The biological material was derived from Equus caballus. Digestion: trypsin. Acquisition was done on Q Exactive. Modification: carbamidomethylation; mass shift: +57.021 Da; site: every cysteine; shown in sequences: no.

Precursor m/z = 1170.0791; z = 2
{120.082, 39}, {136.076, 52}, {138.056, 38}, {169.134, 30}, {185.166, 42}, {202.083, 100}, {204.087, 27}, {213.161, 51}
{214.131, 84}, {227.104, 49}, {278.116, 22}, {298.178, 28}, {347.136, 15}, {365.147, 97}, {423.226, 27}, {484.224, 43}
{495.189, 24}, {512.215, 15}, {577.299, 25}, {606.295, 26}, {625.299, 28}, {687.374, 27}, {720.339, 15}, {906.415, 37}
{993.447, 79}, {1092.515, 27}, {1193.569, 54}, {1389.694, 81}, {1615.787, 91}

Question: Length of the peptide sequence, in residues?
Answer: Length: 20 residues.

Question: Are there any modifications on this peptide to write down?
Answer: No, nothing to report.

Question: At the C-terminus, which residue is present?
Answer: K, lysine.

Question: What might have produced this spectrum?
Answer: LVSNYFPEPVTVSWNCDALK, probability 99%

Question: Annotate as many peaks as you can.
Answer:
- internal SN, 202.083
- internal SNY, 365.147
- y14, 1615.787
- y12, 1389.694
- y8, 993.447
- y10, 1193.569
- immonium Y, 136.076
- b2, 213.161
- internal PE, 227.104
- a2, 185.166
- immonium F, 120.082
- y7, 906.415
- internal PVT, 298.178
- internal PEPV, 423.226
- y9, 1092.515
- y5, 606.295
- b5, 577.299
- internal NY, 278.116
- internal SNYF, 512.215
- y6, 720.339
- internal SNY-18, 347.136

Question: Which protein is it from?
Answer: Immunoglobulin heavy constant mu (IGHM, H9GZQ9), residues 157 to 176.

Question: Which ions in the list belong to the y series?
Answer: y5, y6, y7, y8, y9, y10, y12 and y14.

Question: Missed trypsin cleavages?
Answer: None present.